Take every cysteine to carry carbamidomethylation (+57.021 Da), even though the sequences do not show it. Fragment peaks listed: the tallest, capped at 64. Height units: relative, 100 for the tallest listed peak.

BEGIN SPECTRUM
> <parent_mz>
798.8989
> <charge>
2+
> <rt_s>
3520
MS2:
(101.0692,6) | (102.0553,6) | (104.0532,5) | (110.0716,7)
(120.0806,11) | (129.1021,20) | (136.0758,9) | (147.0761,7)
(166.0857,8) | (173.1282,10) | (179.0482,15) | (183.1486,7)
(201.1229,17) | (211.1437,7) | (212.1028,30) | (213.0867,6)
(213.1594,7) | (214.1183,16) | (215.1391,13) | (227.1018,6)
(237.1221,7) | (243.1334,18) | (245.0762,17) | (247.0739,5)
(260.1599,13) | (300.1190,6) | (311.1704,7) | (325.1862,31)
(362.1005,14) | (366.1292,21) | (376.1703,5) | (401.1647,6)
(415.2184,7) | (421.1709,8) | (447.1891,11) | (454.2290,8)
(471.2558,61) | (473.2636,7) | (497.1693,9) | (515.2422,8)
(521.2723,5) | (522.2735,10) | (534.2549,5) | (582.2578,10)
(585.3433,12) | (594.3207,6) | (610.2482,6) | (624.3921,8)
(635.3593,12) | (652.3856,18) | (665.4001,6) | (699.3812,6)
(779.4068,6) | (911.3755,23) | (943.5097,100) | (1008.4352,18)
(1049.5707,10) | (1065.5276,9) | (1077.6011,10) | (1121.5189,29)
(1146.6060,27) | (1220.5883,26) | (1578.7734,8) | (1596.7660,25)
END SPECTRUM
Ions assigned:
166.0857 → y1
237.1221 → y2
594.3207 → y6
779.4068 → y8
1065.5276 → y11
300.1190 → b3-H2O
401.1647 → b4-H2O
101.0692 → imm Q
102.0553 → imm E
120.0806 → imm F
Ranked matches:
1. TSETLSQAGQKASAAF [90%]
Modifications: none | Mass error: +2.6 ppm | Matched intensity: 8% | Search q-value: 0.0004 | Source protein: Tumor protein D52 (Tpd52, Q62393) | Position in protein: 138-153 | Order taken from the database: T1-L5, S6-A8, G9-Q10, K11-A14

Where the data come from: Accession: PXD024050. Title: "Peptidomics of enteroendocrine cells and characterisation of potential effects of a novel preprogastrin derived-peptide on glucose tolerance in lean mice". The biological material was derived from Mus musculus. The workflow contained no protease digestion step. Run on Q Exactive.